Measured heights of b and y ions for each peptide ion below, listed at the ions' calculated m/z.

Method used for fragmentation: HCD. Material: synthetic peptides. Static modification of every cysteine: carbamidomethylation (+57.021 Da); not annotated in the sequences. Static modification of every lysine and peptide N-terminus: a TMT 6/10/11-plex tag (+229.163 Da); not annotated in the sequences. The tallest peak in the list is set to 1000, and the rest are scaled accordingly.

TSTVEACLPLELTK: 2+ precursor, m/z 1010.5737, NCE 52
331.218	770 b1
376.276	300 y1
418.250	830 b2
477.323	180 y2
519.298	1000 b3
618.366	430 b4
747.409	660 b5
818.446	190 b6
929.587	10 y6
978.476	70 b7

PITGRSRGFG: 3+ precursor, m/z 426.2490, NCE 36
223.108	111 y2
280.129	22 y3
327.223	111 b1
340.185	33 y6 2+
368.696	111 y7 2+
377.742	144 b5 2+
419.220	111 y8 2+
421.258	67 b6 2+
436.230	89 y4
440.307	1000 b2
475.762	133 y9 2+
523.262	522 y5
541.355	122 b3
598.376	56 b4
837.433	33 y8

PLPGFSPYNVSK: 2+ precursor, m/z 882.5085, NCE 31
327.223	20 b1
376.276	90 y1
440.307	660 b2
463.308	150 y2
537.360	20 b3
562.376	50 y3
594.381	40 b4
662.859	90 y10 2+
676.419	50 y4
741.450	110 b5
828.482	200 b6
839.482	30 y5
936.535	300 y6
1023.567	170 y7
1088.598	30 b8
1170.636	70 y8
1202.641	70 b9
1227.657	60 y9
1301.709	100 b10
1324.710	1000 y10
1388.741	60 b11
1437.794	60 y11

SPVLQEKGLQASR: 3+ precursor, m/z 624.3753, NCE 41
175.119	570 y1
262.151	90 y2
317.202	1000 b1
333.188	120 y3
414.255	40 b2
461.247	100 y4
494.809	210 y7 2+
513.323	530 b3
559.330	70 y8 2+
574.331	60 y5
620.887	120 b7 2+
623.359	90 y9 2+
626.407	240 b4
631.352	200 y6
649.398	250 b8 2+
679.901	140 y10 2+
705.940	100 b9 2+
729.435	50 y11 2+
754.466	100 b5
769.969	110 b10 2+
777.962	440 y12 2+
805.488	30 b11 2+
849.004	110 b12 2+
883.509	70 b6
988.610	50 y7
1117.653	50 y8
1245.711	60 y9
1358.795	50 y10
1457.864	10 y11

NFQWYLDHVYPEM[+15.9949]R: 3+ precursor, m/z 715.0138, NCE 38
175.119	250 y1
226.102	30 y3 2+
322.154	200 y2
344.213	310 b1
451.197	10 y3
474.224	40 y7 2+
491.282	300 b2
548.250	150 y4
588.279	20 y9 2+
619.340	1000 b3
667.330	210 b8 2+
711.313	190 y5
716.864	50 b9 2+
798.396	20 b10 2+
805.419	490 b4
810.381	70 y6
947.440	20 y7
968.483	210 b5
1062.467	10 y8
1081.567	70 b6
1196.594	290 b7